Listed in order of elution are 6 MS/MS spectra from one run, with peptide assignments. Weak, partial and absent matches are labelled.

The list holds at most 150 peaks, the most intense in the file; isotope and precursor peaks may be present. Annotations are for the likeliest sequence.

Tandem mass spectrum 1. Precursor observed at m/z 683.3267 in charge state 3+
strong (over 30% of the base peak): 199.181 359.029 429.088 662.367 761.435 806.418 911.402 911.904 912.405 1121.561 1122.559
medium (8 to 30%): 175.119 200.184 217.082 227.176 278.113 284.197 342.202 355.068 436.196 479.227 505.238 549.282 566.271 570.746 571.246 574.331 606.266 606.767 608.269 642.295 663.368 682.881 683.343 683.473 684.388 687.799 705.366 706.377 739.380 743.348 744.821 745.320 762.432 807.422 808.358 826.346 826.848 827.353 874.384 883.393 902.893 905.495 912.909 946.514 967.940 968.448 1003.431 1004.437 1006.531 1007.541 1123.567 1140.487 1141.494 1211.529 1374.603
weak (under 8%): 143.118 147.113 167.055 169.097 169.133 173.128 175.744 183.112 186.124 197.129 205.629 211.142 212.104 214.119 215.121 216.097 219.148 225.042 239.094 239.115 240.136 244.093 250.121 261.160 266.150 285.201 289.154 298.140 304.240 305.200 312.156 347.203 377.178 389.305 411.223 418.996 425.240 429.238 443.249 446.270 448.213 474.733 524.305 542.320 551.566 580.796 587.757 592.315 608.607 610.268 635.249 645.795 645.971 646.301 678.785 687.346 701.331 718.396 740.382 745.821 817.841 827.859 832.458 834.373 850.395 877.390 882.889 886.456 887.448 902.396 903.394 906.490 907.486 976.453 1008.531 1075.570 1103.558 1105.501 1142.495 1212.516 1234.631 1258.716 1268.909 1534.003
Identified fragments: 175.119 -> y1+ +R, 377.178 -> y3+ +SD, 448.213 -> y4+ +A, 505.238 -> y5+ +G, 642.295 -> y6+ +H, 743.348 -> y7+ +T, 874.384 -> y8+ +M, 1003.431 -> y9+ +E, 1140.487 -> y10+ +H, 570.746 -> y10++, 1211.529 -> y11+ +A, 606.266 -> y11++, 1374.603 -> y12+ +Y, 687.799 -> y12++, 744.821 -> y13++ +N, 826.346 -> y14++ +Y, 882.889 -> y15++ +L, 911.402 -> y16++ +G, 967.940 -> y17++ +I, 227.176 -> b2+ +II, 284.197 -> b3+ +G, 216.097 -> y4-NH3++, 678.785 -> y12-H2O++, 817.841 -> y14-NH3++, 902.396 -> y16-H2O++, 902.893 -> y16-NH3++, 199.181 -> a2+, 239.115 -> int. TH, 250.121 -> int. YN-CO, 278.113 -> int. YN, 200.184 -> a2+ isotope, 285.201 -> b3+ isotope, 571.246 -> y10++ isotope, 606.767 -> y11++ isotope, 745.320 -> y13++ isotope, 745.821 -> y13++ 2nd isotope, 826.848 -> y14++ isotope, 827.353 -> y14++ 2nd isotope, 827.859 -> y14++ 3rd isotope, 903.394 -> y16-NH3++ isotope, 911.904 -> y16++ isotope, 912.405 -> y16++ 2nd isotope, 912.909 -> y16++ 3rd isotope, 968.448 -> y17++ isotope, 1004.437 -> y9+ isotope, 1141.494 -> y10+ isotope, 1142.495 -> y10+ 2nd isotope
Proposed peptide: IIGLYNYAHEMTHGASDR
Chance of being right: 0.99
Calculated mass: 2046.9582 Da

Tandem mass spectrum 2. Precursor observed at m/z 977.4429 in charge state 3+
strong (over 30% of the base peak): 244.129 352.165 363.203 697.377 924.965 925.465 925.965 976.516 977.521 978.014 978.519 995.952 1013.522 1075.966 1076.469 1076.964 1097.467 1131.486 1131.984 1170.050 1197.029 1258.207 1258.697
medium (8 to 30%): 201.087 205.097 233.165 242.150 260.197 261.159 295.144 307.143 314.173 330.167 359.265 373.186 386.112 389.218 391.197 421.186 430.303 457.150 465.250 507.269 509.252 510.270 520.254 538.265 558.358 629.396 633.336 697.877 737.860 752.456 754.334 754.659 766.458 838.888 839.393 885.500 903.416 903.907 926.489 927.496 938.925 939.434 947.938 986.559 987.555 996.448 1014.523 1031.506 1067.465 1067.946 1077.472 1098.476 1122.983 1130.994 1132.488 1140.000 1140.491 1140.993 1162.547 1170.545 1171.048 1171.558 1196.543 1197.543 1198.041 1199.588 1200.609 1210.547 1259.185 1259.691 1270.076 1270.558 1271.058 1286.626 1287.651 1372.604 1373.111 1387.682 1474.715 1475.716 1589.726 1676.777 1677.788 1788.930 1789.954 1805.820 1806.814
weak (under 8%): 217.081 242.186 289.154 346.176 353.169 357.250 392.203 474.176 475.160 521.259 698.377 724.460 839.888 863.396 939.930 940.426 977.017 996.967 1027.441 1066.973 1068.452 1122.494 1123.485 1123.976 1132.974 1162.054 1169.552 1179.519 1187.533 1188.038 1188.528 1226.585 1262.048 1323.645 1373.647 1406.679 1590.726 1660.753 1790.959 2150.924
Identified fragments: 260.197 -> y2+ +LK, 359.265 -> y3+ +V, 430.303 -> y4+ +A, 558.358 -> y5+ +Q, 629.396 -> y6+ +A, 766.458 -> y7+ +H, 926.489 -> y8+ +C(cam), 1013.522 -> y9+ +S, 507.269 -> y9++, 1199.588 -> y10+ +W, 1286.626 -> y11+ +S, 1387.682 -> y12+ +T, 1474.715 -> y13+ +S, 737.860 -> y13++, 1589.726 -> y14+ +D, 1676.777 -> y15+ +S, 838.888 -> y15++, 1805.820 -> y16+ +E, 903.416 -> y16++, 938.925 -> y17++ +A, 995.952 -> y18++ +N, 2150.924 -> y19+ +C(cam), 1075.966 -> y19++, 1140.000 -> y20++ +Q, 1196.543 -> y21++ +L, 1270.076 -> y22++ +F, 244.129 -> b3+ +SVG, 391.197 -> b4+ +F, 538.265 -> b5+ +F, 939.434 -> b8+ +LQC(cam), 242.186 -> y2-H2O+, 1066.973 -> y19-H2O++, 1067.465 -> y19-NH3++, 1130.994 -> y20-H2O++, 1131.486 -> y20-NH3++, 1187.533 -> y21-H2O++, 1188.038 -> y21-NH3++, 373.186 -> b4-H2O+, 520.254 -> b5-H2O+, 633.336 -> b6-H2O+, 363.203 -> a4+, 510.270 -> a5+, 201.087 -> int. AE, 205.097 -> int. GF, 217.081 -> int. ES, 233.165 -> int. FL-CO, 242.150 -> int. LQ, 261.159 -> int. FL, 295.144 -> int. FF, 352.165 -> int. GFF, 389.218 -> int. FLQ, 465.250 -> int. GFFL, 474.176 -> int. QC(cam)NA, 475.160 -> int. C(cam)NAE, 353.169 -> int. GFF isotope, 392.203 -> b4+ isotope, 521.259 -> b5-H2O+ isotope, 839.393 -> y15++ isotope, 839.888 -> y15++ 2nd isotope, 927.496 -> y8+ isotope, 996.448 -> y18++ isotope, 1014.523 -> y9+ isotope, 1076.469 -> y19++ isotope, 1076.964 -> y19++ 2nd isotope, 1077.472 -> y19++ 3rd isotope, 1131.984 -> y20-NH3++ isotope, 1132.488 -> y20-NH3++ 2nd isotope, 1140.491 -> y20++ isotope, 1140.993 -> y20++ 2nd isotope, 1475.716 -> y13+ isotope, 1590.726 -> y14+ isotope, 1677.788 -> y15+ isotope, 1806.814 -> y16+ isotope
Proposed peptide: SVGFFLQC(cam)NAESDSTSWSC(cam)HAQAVLK via the M+1 peak
Chance of being right: 0.65
Competing matches: SVGFFLQ(deam)C(cam)NAESDSTSWSC(cam)HAQAVLK (confidence 0.25)
Either deamidation, or the instrument picked a heavier isotope.

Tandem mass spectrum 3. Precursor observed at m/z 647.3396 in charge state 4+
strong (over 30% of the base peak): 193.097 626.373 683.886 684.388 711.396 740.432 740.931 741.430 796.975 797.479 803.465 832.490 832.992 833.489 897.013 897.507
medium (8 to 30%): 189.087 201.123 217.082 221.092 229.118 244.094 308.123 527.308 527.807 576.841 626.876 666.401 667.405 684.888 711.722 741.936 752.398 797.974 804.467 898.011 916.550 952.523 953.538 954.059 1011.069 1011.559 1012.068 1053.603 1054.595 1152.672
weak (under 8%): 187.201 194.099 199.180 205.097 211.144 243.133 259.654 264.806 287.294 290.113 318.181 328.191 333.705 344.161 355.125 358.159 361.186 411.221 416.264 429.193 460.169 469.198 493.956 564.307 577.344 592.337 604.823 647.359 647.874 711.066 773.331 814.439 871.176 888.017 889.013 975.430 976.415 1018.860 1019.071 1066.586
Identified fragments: 416.264 -> y3+ +LQR, 666.401 -> y5+ +HI, 333.705 -> y5++, 803.465 -> y6+ +H, 916.550 -> y7+ +L, 1053.603 -> y8+ +H, 527.308 -> y8++, 1152.672 -> y9+ +V, 576.841 -> y9++, 626.373 -> y10++ +V, 683.886 -> y11++ +D, 740.432 -> y12++ +L, 493.956 -> y12+++, 796.975 -> y13++ +I, 832.490 -> y14++ +A, 897.013 -> y15++ +E, 1011.069 -> y17++ +DL, 221.092 -> b2+ +GY, 308.123 -> b3+ +S, 888.017 -> y15-H2O++, 1066.586 -> y18-H2O++, 290.113 -> b3-H2O+, 193.097 -> a2+, 189.087 -> int. SE-CO, 201.123 -> int. DL-CO, 217.082 -> int. SE, 229.118 -> int. DL, 243.133 -> int. LE, 358.159 -> int. Q(deam)DL, 194.099 -> a2+ isotope, 527.807 -> y8++ isotope, 577.344 -> y9++ isotope, 626.876 -> y10++ isotope, 667.405 -> y5+ isotope, 684.388 -> y11++ isotope, 684.888 -> y11++ 2nd isotope, 740.931 -> y12++ isotope, 741.430 -> y12++ 2nd isotope, 741.936 -> y12++ 3rd isotope, 797.479 -> y13++ isotope, 804.467 -> y6+ isotope, 832.992 -> y14++ isotope, 833.489 -> y14++ 2nd isotope, 897.507 -> y15++ isotope, 898.011 -> y15++ 2nd isotope
Proposed peptide: GYSEQ(deam)DLEAILDVVHLHHILQR
Chance of being right: 0.60
Competing matches: GYSEQDLEAILDVVHLHHILQR via the M+1 peak (confidence 0.35)
Either deamidation, or the instrument picked a heavier isotope.

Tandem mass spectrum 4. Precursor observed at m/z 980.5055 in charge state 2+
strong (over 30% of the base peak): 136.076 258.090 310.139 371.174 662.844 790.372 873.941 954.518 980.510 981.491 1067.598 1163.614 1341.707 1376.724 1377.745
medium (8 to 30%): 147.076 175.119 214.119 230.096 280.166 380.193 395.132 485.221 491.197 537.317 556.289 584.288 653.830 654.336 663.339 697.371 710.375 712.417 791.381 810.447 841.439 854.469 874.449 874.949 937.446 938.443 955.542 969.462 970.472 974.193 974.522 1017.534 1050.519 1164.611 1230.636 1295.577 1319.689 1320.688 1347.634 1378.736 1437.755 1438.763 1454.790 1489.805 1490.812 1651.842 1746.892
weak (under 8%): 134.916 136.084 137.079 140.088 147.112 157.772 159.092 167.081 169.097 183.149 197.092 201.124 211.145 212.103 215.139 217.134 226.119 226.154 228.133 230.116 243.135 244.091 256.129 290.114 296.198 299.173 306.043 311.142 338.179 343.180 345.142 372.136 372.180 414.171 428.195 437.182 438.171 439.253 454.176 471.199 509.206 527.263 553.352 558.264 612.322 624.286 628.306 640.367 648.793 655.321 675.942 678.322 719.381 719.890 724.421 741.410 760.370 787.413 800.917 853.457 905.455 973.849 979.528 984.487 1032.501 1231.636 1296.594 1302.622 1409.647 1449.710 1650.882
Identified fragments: 147.076 -> y1+ +Q, 310.139 -> y2+ +Y, 790.372 -> y6+, 937.446 -> y7+ +F, 1050.519 -> y8+ +L, 1163.614 -> y9+ +I, 1319.689 -> y11+ +GV, 1376.724 -> y12+ +G, 1489.805 -> y13+ +I, 1746.892 -> y15+ +PC(cam), 873.941 -> y15++, 214.119 -> b2+ +VN, 471.199 -> b4+ +PC(cam), 584.288 -> b5+ +I, 1650.882 -> b15+, 1032.501 -> y8-H2O+, 197.092 -> b2-NH3+, 454.176 -> b4-NH3+, 624.286 -> b6-NH3+, 556.289 -> a5+, 980.510 -> prec++, 228.133 -> int. IGG, 371.174 -> int. PC(cam)I, 372.136 -> int. NPC(cam), 428.195 -> int. PC(cam)IG, 485.221 -> int. NPC(cam)I, 527.263 -> int. LFHE, 136.076 -> imm(Y), 137.079 -> imm(Y) isotope, 311.142 -> y2+ isotope, 372.180 -> int. PC(cam)I isotope, 791.381 -> y6+ isotope, 874.449 -> y15++ isotope, 874.949 -> y15++ 2nd isotope, 938.443 -> y7+ isotope, 1164.611 -> y9+ isotope, 1320.688 -> y11+ isotope, 1490.812 -> y13+ isotope
Proposed peptide: VNPC(cam)IGGVILFHETLYQ
Chance of being right: 0.99
Calculated mass: 1958.9924 Da

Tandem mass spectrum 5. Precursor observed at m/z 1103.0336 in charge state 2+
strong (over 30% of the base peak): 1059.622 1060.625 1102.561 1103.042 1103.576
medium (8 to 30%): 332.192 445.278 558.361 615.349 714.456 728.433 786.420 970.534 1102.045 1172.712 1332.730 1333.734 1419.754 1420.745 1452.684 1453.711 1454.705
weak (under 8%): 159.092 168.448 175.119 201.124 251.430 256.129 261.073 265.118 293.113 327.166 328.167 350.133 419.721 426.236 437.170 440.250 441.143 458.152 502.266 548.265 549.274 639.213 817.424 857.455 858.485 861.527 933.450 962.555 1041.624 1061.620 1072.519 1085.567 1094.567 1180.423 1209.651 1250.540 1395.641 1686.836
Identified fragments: 332.192 -> y3+ +GQK, 445.278 -> y4+ +I, 558.361 -> y5+ +I, 714.456 -> y7+ +GV, 861.527 -> y8+ +F, 962.555 -> y9+ +T, 1059.622 -> y10+ +P, 1172.712 -> y11+ +L, 1332.730 -> y12+ +C(cam), 1419.754 -> y13+ +S, 293.113 -> b2+ +YE, 350.133 -> b3+ +G, 437.170 -> b4+ +S, 639.213 -> b6+ +SD, 1041.624 -> y10-H2O+, 265.118 -> a2+, 502.266 -> int. PTFGV, 615.349 -> int. PTFGVI, 1060.625 -> y10+ isotope, 1061.620 -> y10+ 2nd isotope, 1333.734 -> y12+ isotope
Proposed peptide: YEGSSDFSC(cam)LPTFGVIIGQK
Chance of being right: 0.99
Calculated mass: 2204.0460 Da

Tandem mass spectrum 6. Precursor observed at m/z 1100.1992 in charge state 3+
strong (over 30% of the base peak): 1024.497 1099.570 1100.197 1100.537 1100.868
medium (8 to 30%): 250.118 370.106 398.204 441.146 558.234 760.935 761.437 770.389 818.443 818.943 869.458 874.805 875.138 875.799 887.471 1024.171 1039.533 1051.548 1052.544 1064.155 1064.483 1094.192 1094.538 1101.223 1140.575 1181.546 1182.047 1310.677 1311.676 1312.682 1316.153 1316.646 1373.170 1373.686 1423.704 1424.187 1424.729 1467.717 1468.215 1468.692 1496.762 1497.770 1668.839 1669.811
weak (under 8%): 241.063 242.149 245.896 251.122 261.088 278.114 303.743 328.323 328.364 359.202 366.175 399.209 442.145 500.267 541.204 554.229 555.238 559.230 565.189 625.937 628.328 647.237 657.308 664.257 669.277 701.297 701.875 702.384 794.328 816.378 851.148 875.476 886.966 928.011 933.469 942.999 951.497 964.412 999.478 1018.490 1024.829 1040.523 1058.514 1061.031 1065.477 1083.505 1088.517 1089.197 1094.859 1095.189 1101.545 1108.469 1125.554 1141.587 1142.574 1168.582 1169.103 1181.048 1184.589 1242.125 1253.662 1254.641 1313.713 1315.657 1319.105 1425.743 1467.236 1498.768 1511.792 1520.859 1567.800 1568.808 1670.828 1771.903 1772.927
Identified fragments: 359.202 -> y3+ +PSR, 1520.859 -> y13+, 760.935 -> y13++, 818.443 -> y14++ +N(deam), 886.966 -> y15++ +H, 951.497 -> y16++ +E, 1168.582 -> y20++, 1242.125 -> y21++ +F, 1315.657 -> y22++ +F, 1373.170 -> y23++ +D, 1423.704 -> y24++ +T, 1467.236 -> y25++ +S, 366.175 -> b3+ +LDH, 669.277 -> b6+ +STD, 942.999 -> y16-NH3++, 1051.548 -> y18-H2O++, 1094.192 -> prec-H2O+++, 1100.197 -> prec+++, 761.437 -> y13++ isotope, 818.943 -> y14++ isotope, 1100.537 -> prec+++ isotope, 1100.868 -> prec+++ 2nd isotope, 1316.153 -> y22++ isotope, 1316.646 -> y22++ 2nd isotope
Proposed peptide: LDHSTDFFSEAFEHN(deam)GRPYSLLVYIPSR
Chance of being right: 0.90
Calculated mass: 3297.5731 Da

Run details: Sample organism: Homo sapiens. Deep proteome profiling of two hepatocellular carcinoma cell lines, Hep3B and MHCC97H, for the Chinese Human Proteome Project covering chromosomes 1, 8 and 20. Each cell line lysate was digested and separated into 24 fractions, and each was analysed in two technical replicates. The sample: run type: fraction series; strain: Hep3B; material: cells; health: hepatocellular carcinoma; method: Q Exactive, data-dependent LC-MS/MS; fraction: fraction 14. MS/MS fragmentation: HCD.